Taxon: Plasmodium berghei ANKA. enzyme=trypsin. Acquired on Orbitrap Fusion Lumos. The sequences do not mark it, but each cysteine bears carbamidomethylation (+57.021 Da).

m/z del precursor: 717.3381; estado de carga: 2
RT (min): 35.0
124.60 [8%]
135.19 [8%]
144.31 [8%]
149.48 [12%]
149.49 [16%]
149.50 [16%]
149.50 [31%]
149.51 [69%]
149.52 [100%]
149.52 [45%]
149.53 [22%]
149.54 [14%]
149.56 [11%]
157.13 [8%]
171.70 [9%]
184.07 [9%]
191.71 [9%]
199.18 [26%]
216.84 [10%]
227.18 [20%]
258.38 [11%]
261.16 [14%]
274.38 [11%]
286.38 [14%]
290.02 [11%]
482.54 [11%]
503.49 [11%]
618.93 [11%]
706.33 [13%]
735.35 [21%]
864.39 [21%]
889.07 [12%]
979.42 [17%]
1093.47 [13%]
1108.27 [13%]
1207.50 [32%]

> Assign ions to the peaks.
199.18 (a2) | 227.18 (b2) | 261.16 (y2) | 735.35 (y6) | 864.39 (y7) | 979.42 (y8) | 1093.47 (y9) | 1207.50 (y10)

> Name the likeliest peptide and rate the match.
LLNNDESNCINK [confident]